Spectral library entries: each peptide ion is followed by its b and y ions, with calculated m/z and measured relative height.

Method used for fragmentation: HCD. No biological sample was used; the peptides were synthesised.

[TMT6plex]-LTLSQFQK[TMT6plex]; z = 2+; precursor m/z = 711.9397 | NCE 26
* 343.254 1.00 = b1
* 376.276 0.49 = y1
* 444.302 0.46 = b2
* 504.334 0.35 = y2
* 557.386 0.60 = b3
* 644.418 0.35 = b4
* 651.403 0.45 = y3
* 772.477 0.36 = b5
* 779.461 0.26 = y4
* 866.493 0.76 = y5
* 919.545 0.23 = b6
* 979.577 0.40 = y6
* 1047.604 0.33 = b7
* 1080.625 0.92 = y7

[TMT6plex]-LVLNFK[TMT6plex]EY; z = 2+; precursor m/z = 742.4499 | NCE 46
* 343.254 1.00 = b1
* 442.323 0.67 = b2
* 555.407 0.28 = b3
* 668.382 0.11 = y3
* 669.450 0.28 = b4
* 815.450 0.08 = y4
* 816.518 0.06 = b5
* 929.493 0.07 = y5
* 1042.577 0.04 = y6
* 1141.646 0.02 = y7

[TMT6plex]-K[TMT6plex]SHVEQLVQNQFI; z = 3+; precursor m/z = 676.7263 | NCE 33
* 132.102 0.05 = y1
* 279.170 0.22 = y2
* 406.263 0.05 = b3^2
* 407.229 0.01 = y3
* 455.797 0.08 = b4^2
* 520.319 0.15 = b5^2
* 584.348 0.83 = b6^2
* 587.428 0.02 = b1
* 640.890 1.00 = b7^2
* 690.424 0.84 = b8^2
* 754.453 0.36 = b9^2
* 811.475 0.19 = b10^2
* 875.504 0.12 = b11^2
* 910.587 0.01 = b4
* 1379.841 0.01 = b8

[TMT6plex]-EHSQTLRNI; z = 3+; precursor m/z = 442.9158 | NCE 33
* 132.102 0.05 = y1
* 246.145 0.03 = y2
* 248.639 0.78 = b2^2
* 292.156 0.36 = b3^2
* 356.185 0.18 = b4^2
* 359.213 0.61 = b1
* 402.246 0.15 = y3
* 406.709 0.07 = b5^2
* 496.272 0.74 = b2
* 515.330 0.33 = y4
* 541.301 0.05 = b7^2
* 583.304 0.22 = b3
* 598.323 0.10 = b8^2
* 616.378 1.00 = y5
* 711.362 0.04 = b4
* 744.436 0.35 = y6
* 831.468 0.15 = y7

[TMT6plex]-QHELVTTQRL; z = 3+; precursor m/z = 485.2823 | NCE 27
* 248.147 0.16 = b2^2
* 288.203 0.01 = y2
* 309.682 0.02 = y5^2
* 312.669 1.00 = b3^2
* 358.229 0.07 = b1
* 369.211 0.76 = b4^2
* 416.262 0.06 = y3
* 418.745 0.18 = b5^2
* 469.269 0.03 = b6^2
* 480.280 0.04 = y8^2
* 495.288 0.25 = b2
* 517.309 0.16 = y4
* 618.357 0.57 = y5
* 624.330 0.16 = b3
* 717.425 0.32 = y6
* 737.414 0.06 = b4
* 830.509 0.11 = y7
* 836.483 0.01 = b5
* 959.552 0.02 = y8

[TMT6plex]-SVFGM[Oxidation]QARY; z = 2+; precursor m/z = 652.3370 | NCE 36
* 182.081 0.18 = y1
* 317.202 1.00 = b1
* 338.182 0.12 = y2
* 409.219 0.18 = y3
* 416.271 0.98 = b2
* 537.278 0.37 = y4
* 561.800 0.12 = b8^2
* 563.339 0.67 = b3
* 741.335 0.04 = y6
* 767.396 0.24 = b5
* 888.403 0.06 = y7
* 895.455 0.08 = b6
* 966.492 0.04 = b7
* 987.472 0.04 = y8

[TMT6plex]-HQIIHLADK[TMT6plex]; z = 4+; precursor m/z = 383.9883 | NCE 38
* 184.118 0.21 = b1^2
* 248.147 0.51 = b2^2
* 281.674 0.01 = y3^2
* 286.843 0.04 = b5^3
* 304.690 0.35 = b3^2
* 361.232 0.07 = b4^2
* 367.229 0.63 = b1
* 376.276 1.00 = y1
* 406.745 0.08 = y5^2
* 429.761 0.08 = b5^2
* 491.303 0.61 = y2
* 495.288 0.73 = b2
* 562.340 0.61 = y3
* 608.372 0.58 = b3
* 675.424 0.15 = y4
* 721.456 0.38 = b4
* 812.483 0.02 = y5